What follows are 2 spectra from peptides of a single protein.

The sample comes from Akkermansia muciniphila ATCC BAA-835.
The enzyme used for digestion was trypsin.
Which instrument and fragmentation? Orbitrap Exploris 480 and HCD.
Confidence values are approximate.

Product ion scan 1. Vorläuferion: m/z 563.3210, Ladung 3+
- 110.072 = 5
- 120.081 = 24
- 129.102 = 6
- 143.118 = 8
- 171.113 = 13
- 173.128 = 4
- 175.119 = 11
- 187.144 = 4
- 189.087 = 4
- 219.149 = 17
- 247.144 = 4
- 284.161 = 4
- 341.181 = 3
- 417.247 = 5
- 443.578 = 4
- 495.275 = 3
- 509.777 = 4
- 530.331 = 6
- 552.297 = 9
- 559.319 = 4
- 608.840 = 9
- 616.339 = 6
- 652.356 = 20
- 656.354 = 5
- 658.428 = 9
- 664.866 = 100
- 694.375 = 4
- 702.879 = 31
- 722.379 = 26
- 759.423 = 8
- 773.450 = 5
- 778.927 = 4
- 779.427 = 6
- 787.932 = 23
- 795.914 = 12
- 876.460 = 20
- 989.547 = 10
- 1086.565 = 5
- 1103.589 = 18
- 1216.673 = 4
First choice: LGLTSLNLCDKLLER
How sure: high, 99%
What each peak is:
- 110.072 = 5 "?"
- 120.081 = 24 "?"
- 129.102 = 6 "?"
- 143.118 = 8 "a2"
- 171.113 = 13 "b2"
- 173.128 = 4 "?"
- 175.119 = 11 "y1"
- 187.144 = 4 "?"
- 189.087 = 4 "int TS"
- 219.149 = 17 "?"
- 247.144 = 4 "?"
- 284.161 = 4 "?"
- 341.181 = 3 "?"
- 417.247 = 5 "y3"
- 443.578 = 4 "?"
- 495.275 = 3 "y8++"
- 509.777 = 4 "?"
- 530.331 = 6 "y4"
- 552.297 = 9 "y9++"
- 559.319 = 4 "?"
- 608.840 = 9 "y10++"
- 616.339 = 6 "?"
- 652.356 = 20 "y11++"
- 656.354 = 5 "?"
- 658.428 = 9 "y5"
- 664.866 = 100 "?"
- 694.375 = 4 "?"
- 702.879 = 31 "y12++"
- 722.379 = 26 "?"
- 759.423 = 8 "y13++"
- 773.450 = 5 "y6"
- 778.927 = 4 "y14-H2O++"
- 779.427 = 6 "y14-H2O++ isotope"
- 787.932 = 23 "y14++"
- 795.914 = 12 "?"
- 876.460 = 20 "y7"
- 989.547 = 10 "y8"
- 1086.565 = 5 "y9-NH3"
- 1103.589 = 18 "y9"
- 1216.673 = 4 "y10"

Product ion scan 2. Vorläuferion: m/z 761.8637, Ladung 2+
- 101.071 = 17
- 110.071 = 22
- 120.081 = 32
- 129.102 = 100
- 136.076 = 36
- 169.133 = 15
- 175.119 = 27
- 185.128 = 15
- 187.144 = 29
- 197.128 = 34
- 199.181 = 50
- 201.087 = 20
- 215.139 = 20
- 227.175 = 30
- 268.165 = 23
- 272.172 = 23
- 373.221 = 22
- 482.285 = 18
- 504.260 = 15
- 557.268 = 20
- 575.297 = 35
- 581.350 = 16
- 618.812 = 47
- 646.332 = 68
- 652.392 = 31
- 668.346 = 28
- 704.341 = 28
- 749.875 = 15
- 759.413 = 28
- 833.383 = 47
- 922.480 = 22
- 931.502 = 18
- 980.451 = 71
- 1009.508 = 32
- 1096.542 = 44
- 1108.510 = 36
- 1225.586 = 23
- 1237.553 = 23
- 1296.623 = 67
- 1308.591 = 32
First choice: LTAEQFEEAMTPR
How sure: high, 99%
What each peak is:
- 101.071 = 17 "imm(Q)"
- 110.071 = 22 "?"
- 120.081 = 32 "imm(F)"
- 129.102 = 100 "?"
- 136.076 = 36 "?"
- 169.133 = 15 "?"
- 175.119 = 27 "y1"
- 185.128 = 15 "?"
- 187.144 = 29 "a2"
- 197.128 = 34 "b2-H2O"
- 199.181 = 50 "?"
- 201.087 = 20 "?"
- 215.139 = 20 "b2"
- 227.175 = 30 "?"
- 268.165 = 23 "b3-H2O"
- 272.172 = 23 "y2"
- 373.221 = 22 "y3"
- 482.285 = 18 "?"
- 504.260 = 15 "y4"
- 557.268 = 20 "?"
- 575.297 = 35 "y5"
- 581.350 = 16 "?"
- 618.812 = 47 "?"
- 646.332 = 68 "?"
- 652.392 = 31 "?"
- 668.346 = 28 "?"
- 704.341 = 28 "y6"
- 749.875 = 15 "?"
- 759.413 = 28 "?"
- 833.383 = 47 "y7"
- 922.480 = 22 "?"
- 931.502 = 18 "?"
- 980.451 = 71 "y8"
- 1009.508 = 32 "?"
- 1096.542 = 44 "?"
- 1108.510 = 36 "y9"
- 1225.586 = 23 "?"
- 1237.553 = 23 "y10"
- 1296.623 = 67 "?"
- 1308.591 = 32 "y11"
Probable co-eluting peptide: LIAESSYLPTSWR, 2+, precursor 761.91. Ions: 227.175 is b2, 646.332 is y5, 759.413 is y6, 922.480 is y7, 1009.508 is y8, 1096.542 is y9, 1225.586 is y10, 1296.623 is y11

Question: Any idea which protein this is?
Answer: Aminotransferase (Amuc_1589, B2ULM2).

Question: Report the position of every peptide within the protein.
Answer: LTAEQFEEAMTPR (152-164), LGLTSLNLCDKLLER (332-346).

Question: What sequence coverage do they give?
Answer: In residues: 28 of 388, or 7%.